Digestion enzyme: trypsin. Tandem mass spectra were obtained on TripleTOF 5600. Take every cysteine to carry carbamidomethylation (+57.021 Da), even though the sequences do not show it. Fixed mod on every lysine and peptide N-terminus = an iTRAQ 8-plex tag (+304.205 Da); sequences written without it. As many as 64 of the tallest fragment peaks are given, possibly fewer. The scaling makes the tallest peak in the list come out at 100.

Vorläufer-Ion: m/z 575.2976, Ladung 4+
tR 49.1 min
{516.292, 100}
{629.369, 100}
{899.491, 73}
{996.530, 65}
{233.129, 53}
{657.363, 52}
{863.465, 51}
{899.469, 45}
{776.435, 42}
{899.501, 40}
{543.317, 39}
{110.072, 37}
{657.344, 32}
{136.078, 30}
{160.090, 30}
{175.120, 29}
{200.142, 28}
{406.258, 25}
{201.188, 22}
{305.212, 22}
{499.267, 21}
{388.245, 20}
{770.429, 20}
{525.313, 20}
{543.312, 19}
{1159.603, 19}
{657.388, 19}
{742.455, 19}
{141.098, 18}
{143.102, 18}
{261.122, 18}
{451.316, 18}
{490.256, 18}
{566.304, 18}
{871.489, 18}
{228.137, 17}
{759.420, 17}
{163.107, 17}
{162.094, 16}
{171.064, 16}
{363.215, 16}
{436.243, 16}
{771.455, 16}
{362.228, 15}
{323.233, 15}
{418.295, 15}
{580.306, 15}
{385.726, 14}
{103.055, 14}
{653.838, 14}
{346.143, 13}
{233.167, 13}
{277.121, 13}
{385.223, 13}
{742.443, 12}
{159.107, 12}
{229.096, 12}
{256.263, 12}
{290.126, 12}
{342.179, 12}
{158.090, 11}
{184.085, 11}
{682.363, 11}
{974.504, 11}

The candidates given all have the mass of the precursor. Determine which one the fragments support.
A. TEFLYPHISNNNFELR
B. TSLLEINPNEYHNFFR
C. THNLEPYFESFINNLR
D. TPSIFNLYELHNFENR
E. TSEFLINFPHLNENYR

Option C. Matched b and y ion counts: 3 for A, 2 for B, 14 for C, 2 for D and 2 for E.

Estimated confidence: 99%
Peak labels: {"y1": 175.120, "y4": 516.292, "y5": 629.369, "y6": 776.435, "y7": 863.465, "b1": 406.258, "b2": 543.317, "b3": 657.363, "b4^2": 385.726, "b5": 899.491, "b6": 996.530, "b7": 1159.603, "b7^2": 580.306, "b8^2": 653.838, "y1-NH3": 158.090, "y3-NH3": 385.223, "y4-NH3": 499.267, "y6-NH3": 759.420, "y8-H2O": 974.504, "b2-H2O": 525.313, "b6-NH3^2": 490.256, "a5": 871.489, "PY-CO internal": 233.129, "PY internal": 261.122, "INN internal": 342.179, "H immonium": 110.072, "Y immonium": 136.078, "cleaved tag": 305.212}